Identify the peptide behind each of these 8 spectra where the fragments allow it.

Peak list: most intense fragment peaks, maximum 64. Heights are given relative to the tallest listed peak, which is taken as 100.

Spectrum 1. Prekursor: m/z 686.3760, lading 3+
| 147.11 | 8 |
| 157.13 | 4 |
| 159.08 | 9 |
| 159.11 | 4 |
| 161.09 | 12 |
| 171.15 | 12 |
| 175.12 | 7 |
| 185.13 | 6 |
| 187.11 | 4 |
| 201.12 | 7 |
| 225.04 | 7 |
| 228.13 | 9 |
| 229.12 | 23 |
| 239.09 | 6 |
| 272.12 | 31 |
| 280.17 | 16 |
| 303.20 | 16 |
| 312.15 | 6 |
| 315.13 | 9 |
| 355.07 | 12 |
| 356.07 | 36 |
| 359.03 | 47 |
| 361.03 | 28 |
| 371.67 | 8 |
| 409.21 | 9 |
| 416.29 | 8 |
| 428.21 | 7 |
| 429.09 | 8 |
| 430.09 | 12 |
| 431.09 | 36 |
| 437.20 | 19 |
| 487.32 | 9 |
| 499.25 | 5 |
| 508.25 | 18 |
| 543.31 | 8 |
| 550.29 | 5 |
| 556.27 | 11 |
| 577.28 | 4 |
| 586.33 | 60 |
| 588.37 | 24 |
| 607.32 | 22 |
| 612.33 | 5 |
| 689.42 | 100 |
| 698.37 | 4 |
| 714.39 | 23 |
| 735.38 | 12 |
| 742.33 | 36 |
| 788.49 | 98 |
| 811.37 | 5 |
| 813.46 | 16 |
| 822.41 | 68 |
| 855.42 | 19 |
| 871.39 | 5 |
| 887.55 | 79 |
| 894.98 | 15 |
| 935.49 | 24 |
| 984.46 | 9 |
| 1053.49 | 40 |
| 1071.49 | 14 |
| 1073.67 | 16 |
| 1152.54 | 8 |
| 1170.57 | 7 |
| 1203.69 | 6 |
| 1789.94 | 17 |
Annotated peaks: 147.11 (y1+ +K), 303.20 (y3+ +GV), 416.29 (y4+ +L), 487.32 (y5+ +A), 588.37 (y6+ +T), 689.42 (y7+ +T), 788.49 (y8+ +V), 887.55 (y9+ +V), 185.13 (b2+ +LA), 428.21 (b5+ +GDA), 556.27 (b6+ +Q), 742.33 (b7+ +E[Carbamidomethyl]), 855.42 (b8+ +L), 984.46 (b9+ +E), 1071.49 (b10+ +S), 1170.57 (b11+ +V), 1053.49 (b10-H2O+), 1152.54 (b11-H2O+), 157.13 (a2+), 159.11 (internal-SV-CO), 187.11 (internal-SV), 201.12 (internal-VT), 315.13 (internal-QE[Carbamidomethyl]), 499.25 (internal-AQE[Carbamidomethyl]L)
Suggested sequence: LAGDAQE[Carbamidomethyl]LESVVVTTALGVK
Reliability: probable
Chemical formula: C89H153N23O32; Precursor neutral mass: 2056.106 Da

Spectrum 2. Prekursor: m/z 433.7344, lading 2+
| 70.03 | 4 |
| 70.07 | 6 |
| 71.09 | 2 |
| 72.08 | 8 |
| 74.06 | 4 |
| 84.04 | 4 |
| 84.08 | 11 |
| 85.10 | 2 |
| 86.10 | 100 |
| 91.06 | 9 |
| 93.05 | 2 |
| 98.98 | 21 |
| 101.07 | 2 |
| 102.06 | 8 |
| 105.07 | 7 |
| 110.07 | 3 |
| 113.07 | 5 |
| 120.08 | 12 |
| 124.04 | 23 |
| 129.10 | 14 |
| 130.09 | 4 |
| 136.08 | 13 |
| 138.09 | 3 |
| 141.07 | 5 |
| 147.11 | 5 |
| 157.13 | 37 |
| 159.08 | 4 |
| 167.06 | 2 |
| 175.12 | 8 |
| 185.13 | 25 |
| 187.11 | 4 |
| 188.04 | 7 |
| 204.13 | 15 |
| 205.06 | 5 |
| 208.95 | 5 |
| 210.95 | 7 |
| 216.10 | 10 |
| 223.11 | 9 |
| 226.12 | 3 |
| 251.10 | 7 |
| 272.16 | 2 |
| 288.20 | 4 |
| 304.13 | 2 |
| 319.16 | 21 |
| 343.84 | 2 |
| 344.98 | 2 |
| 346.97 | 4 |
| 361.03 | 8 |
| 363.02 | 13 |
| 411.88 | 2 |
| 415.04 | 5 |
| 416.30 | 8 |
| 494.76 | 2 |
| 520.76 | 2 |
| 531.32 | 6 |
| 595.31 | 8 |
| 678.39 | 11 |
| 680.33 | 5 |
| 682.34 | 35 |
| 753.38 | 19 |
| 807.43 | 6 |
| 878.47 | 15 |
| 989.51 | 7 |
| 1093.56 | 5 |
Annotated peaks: 147.11 (y1+ +K), 319.16 (y2+ +D[Carbamidomethyl]), 595.31 (y4+ +YL), 682.34 (y5+ +S), 753.38 (y6+ +A), 185.13 (b2+ +LA), 272.16 (b3+ +S), 129.10 (y1-H2O+), 130.09 (y1-NH3+), 157.13 (a2+), 141.07 (internal-AS-H2O), 159.08 (internal-AS), 223.11 (internal-SY-CO), 251.10 (internal-SY), 84.08 (imm(K-NH3)), 86.10 (imm(L/I)), 136.08 (imm(Y))
Suggested sequence: LASYLD[Carbamidomethyl]K
Reliability: favoured
Precursor neutral mass: 865.454 Da

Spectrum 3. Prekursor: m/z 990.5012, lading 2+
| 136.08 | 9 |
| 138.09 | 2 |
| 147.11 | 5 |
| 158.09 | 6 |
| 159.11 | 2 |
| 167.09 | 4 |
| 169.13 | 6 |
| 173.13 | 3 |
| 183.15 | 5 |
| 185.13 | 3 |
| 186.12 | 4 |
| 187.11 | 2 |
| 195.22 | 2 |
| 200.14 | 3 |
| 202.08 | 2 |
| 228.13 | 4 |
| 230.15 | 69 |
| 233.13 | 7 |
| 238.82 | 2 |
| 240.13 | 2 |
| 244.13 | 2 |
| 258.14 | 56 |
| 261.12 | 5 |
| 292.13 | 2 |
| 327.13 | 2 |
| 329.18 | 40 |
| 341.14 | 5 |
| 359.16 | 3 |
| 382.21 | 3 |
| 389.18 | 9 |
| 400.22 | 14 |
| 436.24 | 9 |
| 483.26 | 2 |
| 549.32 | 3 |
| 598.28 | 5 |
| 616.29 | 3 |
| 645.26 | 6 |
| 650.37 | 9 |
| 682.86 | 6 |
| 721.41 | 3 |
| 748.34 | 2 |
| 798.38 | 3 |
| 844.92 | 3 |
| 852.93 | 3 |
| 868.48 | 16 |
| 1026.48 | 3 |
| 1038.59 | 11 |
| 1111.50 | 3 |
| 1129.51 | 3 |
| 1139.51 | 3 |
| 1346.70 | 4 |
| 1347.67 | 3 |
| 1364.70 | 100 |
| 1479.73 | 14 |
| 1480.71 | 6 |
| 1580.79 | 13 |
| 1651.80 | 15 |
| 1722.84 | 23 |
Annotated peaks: 147.11 (y1+ +K), 436.24 (y4+ +STT), 549.32 (y5+ +I), 650.37 (y6+ +T), 721.41 (y7+ +A), 868.48 (y8+ +F), 1038.59 (y10+ +GI), 1364.70 (y13+ +PND), 682.86 (y13++), 1479.73 (y14+ +D), 1580.79 (y15+ +T), 1722.84 (y17+ +AA), 258.14 (b2+ +[Carbamidomethyl]-TV), 329.18 (b3+ +A), 400.22 (b4+ +A), 616.29 (b6+ +TD), 1346.70 (y13-H2O+), 1347.67 (y13-NH3+), 852.93 (y17-H2O++), 240.13 (b2-H2O+), 382.21 (b4-H2O+), 483.26 (b5-H2O+), 598.28 (b6-H2O+), 230.15 (a2+), 244.13 (internal-AAT), 327.13 (internal-DPN), 359.16 (internal-AATD)
Suggested sequence: [Carbamidomethyl]-TVAATDPNDGIFATISTTK
Reliability: uncertain
Precursor neutral mass: 1978.988 Da

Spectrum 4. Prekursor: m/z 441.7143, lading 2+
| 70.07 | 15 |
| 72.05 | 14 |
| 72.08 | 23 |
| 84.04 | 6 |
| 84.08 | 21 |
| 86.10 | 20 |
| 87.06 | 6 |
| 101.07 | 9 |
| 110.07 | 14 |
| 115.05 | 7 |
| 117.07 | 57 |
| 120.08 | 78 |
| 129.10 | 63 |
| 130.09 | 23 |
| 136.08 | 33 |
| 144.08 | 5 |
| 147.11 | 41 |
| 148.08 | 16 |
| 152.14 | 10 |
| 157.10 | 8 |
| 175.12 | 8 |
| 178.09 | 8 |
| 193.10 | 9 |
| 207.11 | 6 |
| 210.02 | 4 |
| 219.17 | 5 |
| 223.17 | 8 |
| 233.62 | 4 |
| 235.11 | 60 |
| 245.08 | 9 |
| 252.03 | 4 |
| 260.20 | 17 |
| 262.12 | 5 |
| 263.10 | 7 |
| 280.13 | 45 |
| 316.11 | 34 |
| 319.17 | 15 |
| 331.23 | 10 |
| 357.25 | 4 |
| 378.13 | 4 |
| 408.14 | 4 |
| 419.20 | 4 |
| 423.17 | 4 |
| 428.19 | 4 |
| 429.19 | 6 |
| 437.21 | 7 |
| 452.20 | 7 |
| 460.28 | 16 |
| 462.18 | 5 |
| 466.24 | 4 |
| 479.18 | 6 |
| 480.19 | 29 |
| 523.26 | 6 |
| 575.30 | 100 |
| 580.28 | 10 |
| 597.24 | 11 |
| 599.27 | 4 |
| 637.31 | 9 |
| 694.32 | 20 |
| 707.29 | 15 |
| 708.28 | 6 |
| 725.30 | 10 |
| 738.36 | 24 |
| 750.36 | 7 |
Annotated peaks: 147.11 (y1+ +K), 260.20 (y2+ +I), 331.23 (y3+ +A), 460.28 (y4+ +E), 575.30 (y5+ +D), 738.36 (y6+ +Y), 129.10 (y1-H2O+), 130.09 (y1-NH3+), 117.07 (a1+), 280.13 (a2+), 316.11 (internal-DEA), 408.14 (internal-YDE), 479.18 (internal-YDEA), 84.04 (imm(E-H2O)), 84.08 (imm(K-NH3)), 86.10 (imm(L/I)), 136.08 (imm(Y))
Suggested sequence: [Carbamidomethyl]-SYDEAIK
Reliability: probable
Chemical formula: C38H59N9O15; Precursor neutral mass: 881.414 Da

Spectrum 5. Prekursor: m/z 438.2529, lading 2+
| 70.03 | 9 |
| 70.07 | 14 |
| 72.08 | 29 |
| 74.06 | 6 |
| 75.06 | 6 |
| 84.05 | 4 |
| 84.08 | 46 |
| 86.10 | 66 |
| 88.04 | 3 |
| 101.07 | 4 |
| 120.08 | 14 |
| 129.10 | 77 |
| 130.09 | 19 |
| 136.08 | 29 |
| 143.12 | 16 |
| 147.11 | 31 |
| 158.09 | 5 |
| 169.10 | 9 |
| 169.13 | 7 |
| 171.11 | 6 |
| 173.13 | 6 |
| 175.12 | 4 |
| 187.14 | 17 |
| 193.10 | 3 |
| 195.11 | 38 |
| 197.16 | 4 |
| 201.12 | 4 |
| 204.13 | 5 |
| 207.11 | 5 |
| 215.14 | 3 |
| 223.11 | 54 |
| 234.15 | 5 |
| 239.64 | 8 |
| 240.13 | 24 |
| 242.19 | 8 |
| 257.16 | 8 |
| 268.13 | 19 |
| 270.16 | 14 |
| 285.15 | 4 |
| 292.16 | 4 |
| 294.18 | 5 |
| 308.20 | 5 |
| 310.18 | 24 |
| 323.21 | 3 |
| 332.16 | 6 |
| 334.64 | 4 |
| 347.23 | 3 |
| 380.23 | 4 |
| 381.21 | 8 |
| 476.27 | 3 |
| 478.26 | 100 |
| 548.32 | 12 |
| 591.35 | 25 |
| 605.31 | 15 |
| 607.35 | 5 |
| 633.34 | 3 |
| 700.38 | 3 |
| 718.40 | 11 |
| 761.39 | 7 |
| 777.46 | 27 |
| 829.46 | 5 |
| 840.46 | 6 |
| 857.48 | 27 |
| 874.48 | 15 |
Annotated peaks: 147.11 (y1+ +K), 310.18 (y2+ +Y), 381.21 (y3+ +A), 478.26 (y4+ +P), 239.64 (y4++), 591.35 (y5+ +L), 285.15 (b2+ +[Carbamidomethyl]-QV), 129.10 (y1-H2O+), 130.09 (y1-NH3+), 292.16 (y2-H2O+), 268.13 (b2-NH3+), 380.23 (b3-H2O+), 548.32 (b5-H2O+), 158.09 (a1+), 257.16 (a2+), 169.10 (internal-PA), 332.16 (internal-PAY), 70.07 (imm(P)), 72.08 (imm(V)), 84.05 (imm(Q-NH3)), 84.08 (imm(K-NH3)), 86.10 (imm(L/I)), 101.07 (imm(Q)), 136.08 (imm(Y))
Suggested sequence: [Carbamidomethyl]-QVLPAYK
Reliability: uncertain
Precursor neutral mass: 874.491 Da

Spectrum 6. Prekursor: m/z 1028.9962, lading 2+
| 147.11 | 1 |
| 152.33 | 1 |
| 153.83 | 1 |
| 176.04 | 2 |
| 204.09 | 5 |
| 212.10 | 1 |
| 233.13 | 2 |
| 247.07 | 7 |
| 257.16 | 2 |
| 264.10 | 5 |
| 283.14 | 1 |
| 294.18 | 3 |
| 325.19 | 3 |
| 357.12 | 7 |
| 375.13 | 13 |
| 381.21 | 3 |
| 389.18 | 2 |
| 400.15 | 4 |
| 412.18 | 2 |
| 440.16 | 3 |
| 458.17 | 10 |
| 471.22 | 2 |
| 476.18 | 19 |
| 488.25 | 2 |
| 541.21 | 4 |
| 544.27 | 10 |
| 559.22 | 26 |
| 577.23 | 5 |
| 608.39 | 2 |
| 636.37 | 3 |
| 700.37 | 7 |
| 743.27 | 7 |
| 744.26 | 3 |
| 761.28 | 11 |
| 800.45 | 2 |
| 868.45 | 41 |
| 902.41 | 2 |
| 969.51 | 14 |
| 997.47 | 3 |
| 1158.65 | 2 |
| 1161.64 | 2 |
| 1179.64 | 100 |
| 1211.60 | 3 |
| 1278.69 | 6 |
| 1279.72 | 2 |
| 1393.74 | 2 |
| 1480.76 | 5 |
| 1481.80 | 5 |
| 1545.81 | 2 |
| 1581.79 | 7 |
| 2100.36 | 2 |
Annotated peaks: 147.11 (y1+ +K), 294.18 (y2+ +F), 381.21 (y3+ +S), 544.27 (y4+ +Y), 700.37 (y6+ +GV), 868.45 (y8+ +PA), 969.51 (y9+ +T), 1179.64 (y11+ +PI), 1393.74 (y13+ +DV), 1480.76 (y14+ +S), 176.04 (b1+ +[Formyl]-M[Oxidation]), 247.07 (b2+ +A), 375.13 (b3+ +Q), 476.18 (b4+ +T), 577.23 (b5+ +T), 357.12 (b3-H2O+), 412.18 (b4-CH4SO+), 458.17 (b4-H2O+), 559.22 (b5-H2O+), 761.28 (b7-H2O+), 325.19 (internal-PAGV), 488.25 (internal-PAGVY)
Suggested sequence: [Formyl]-M[Oxidation]AQTTSDVPITPAGVYSFK
Reliability: probable
Chemical formula: C91H141N21O31S; Precursor neutral mass: 2055.978 Da

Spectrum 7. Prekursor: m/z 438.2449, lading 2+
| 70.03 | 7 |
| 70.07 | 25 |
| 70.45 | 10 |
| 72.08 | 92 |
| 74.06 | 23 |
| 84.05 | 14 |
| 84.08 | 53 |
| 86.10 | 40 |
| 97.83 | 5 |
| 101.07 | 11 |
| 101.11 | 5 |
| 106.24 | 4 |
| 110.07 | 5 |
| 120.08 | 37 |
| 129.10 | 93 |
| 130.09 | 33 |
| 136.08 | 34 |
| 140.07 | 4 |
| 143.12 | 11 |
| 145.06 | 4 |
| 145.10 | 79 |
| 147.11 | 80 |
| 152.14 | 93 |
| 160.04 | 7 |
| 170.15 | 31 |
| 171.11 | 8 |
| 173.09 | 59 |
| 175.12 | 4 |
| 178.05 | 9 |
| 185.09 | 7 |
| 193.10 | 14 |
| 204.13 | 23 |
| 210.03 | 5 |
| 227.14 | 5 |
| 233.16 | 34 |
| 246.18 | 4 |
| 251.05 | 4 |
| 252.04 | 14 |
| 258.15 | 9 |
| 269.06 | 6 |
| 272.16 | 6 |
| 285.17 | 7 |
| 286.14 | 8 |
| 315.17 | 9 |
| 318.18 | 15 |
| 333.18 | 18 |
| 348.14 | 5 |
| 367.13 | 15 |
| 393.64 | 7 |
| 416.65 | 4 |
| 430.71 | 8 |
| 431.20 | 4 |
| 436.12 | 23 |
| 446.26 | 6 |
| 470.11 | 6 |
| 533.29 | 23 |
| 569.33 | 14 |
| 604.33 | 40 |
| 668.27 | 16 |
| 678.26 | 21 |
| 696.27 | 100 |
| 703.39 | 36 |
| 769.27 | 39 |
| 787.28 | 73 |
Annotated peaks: 147.11 (y1+ +K), 333.18 (y2+ +E[Carbamidomethyl]), 446.26 (y3+ +I), 533.29 (y4+ +S), 604.33 (y5+ +A), 703.39 (y6+ +V), 173.09 (b2+ +TA), 272.16 (b3+ +V), 129.10 (y1-H2O+), 130.09 (y1-NH3+), 315.17 (y2-H2O+), 258.15 (y4-H2O++), 74.06 (a1+), 145.10 (a2+), 72.08 (imm(V)), 84.08 (imm(K-NH3)), 86.10 (imm(L/I)), 101.11 (imm(K))
Suggested sequence: TAVASIE[Carbamidomethyl]K
Reliability: favoured
Precursor neutral mass: 874.475 Da

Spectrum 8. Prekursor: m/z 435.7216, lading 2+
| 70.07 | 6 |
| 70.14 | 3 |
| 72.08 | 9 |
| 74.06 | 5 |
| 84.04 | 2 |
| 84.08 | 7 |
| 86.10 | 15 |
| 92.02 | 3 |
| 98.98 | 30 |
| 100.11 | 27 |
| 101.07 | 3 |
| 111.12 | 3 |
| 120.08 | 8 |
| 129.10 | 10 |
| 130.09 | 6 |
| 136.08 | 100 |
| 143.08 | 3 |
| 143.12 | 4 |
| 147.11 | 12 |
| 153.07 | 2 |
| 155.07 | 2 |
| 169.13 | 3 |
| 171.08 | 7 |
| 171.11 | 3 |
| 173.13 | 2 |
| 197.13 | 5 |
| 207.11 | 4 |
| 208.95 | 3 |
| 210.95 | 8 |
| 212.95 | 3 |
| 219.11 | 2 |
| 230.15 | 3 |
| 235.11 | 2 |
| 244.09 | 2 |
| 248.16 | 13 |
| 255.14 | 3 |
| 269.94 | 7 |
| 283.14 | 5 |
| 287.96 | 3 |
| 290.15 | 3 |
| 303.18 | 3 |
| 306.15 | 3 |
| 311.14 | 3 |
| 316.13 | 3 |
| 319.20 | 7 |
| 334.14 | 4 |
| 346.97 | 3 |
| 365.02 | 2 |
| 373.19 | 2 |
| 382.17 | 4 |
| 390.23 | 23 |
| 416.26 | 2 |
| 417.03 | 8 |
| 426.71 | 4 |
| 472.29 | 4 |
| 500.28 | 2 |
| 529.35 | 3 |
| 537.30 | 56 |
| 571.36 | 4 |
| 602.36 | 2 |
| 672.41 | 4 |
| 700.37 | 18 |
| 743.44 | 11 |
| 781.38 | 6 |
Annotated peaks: 147.11 (y1+ +K), 248.16 (y2+ +T), 319.20 (y3+ +A), 390.23 (y4+ +A), 537.30 (y5+ +F), 700.37 (y6+ +Y), 171.08 (b2+ +[Formyl]-AA), 334.14 (b3+ +Y), 129.10 (y1-H2O+), 130.09 (y1-NH3+), 230.15 (y2-H2O+), 153.07 (b2-H2O+), 316.13 (b3-H2O+), 143.08 (a2+), 306.15 (a3+), 426.71 (p-H2O++), 207.11 (internal-AY-CO), 219.11 (internal-FA), 235.11 (internal-AY), 283.14 (internal-YF-CO), 290.15 (internal-FAA), 311.14 (internal-YF), 382.17 (internal-AYF), 74.06 (imm(T)), 84.08 (imm(K-NH3)), 120.08 (imm(F)), 136.08 (imm(Y))
Suggested sequence: [Formyl]-AAYFAATK
Reliability: probable
Chemical formula: C41H59N9O12; Precursor neutral mass: 869.429 Da

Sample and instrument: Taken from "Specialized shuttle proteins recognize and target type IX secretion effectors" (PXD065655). Taxon: Flavobacterium johnsoniae. The proteins underwent trypsin digestion. Spectra were acquired on Q Exactive Plus. Multiply charged fragments may be listed at their singly charged m/z, since the data were charge-deconvoluted.